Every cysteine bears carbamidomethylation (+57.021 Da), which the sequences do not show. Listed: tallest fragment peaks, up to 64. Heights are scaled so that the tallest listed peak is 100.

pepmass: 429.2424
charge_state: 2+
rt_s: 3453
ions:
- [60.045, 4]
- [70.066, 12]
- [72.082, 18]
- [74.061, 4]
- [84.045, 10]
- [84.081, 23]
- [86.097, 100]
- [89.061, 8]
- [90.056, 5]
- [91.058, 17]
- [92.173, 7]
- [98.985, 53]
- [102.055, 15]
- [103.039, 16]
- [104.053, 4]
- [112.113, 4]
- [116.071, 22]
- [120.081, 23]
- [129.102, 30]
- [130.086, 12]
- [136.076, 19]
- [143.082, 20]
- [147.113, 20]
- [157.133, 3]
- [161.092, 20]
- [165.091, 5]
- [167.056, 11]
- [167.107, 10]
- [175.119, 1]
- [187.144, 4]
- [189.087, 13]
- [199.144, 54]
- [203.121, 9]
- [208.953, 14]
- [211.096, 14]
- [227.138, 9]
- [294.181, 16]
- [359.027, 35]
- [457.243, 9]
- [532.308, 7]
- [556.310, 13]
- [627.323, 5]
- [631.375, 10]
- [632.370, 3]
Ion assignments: 147.113 [y(1)], 294.181 [y(2)], 457.243 [y(3)], 556.310 [y(4)], 189.087 [b(2)], 129.102 [y(1)-H2O], 130.086 [y(1)-NH3], 60.045 [a(1)], 161.092 [a(2)], 72.082 [imm V], 74.061 [imm T], 84.081 [imm K-NH3], 86.097 [imm L/I], 120.081 [imm F], 136.076 [imm Y]
Best match: STIVYFK
Assignment confidence: probable, 95%
Modifications: none
Elemental formula: C42H64N8O11
Precursor mass error: +0.9 ppm
Explained intensity: 46%
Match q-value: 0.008
Protein's organism: Arabidopsis thaliana
Precursor neutral mass: 856.470 Da

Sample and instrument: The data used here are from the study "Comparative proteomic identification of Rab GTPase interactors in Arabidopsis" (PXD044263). The sample material stems from Arabidopsis thaliana. The sample: strain: Col-0; material: roots; treatment: naphthyl acetic acid; dose: 5 µM; time: 3 days after treatment (17 days growth); medium: 0.3x Murashige and Skoog, 1% sucrose, liquid; extract: anti-GFP co-immunoprecipitation of crosslinked microsomes. The proteins were cleaved with trypsin. These spectra were measured on Q Exactive.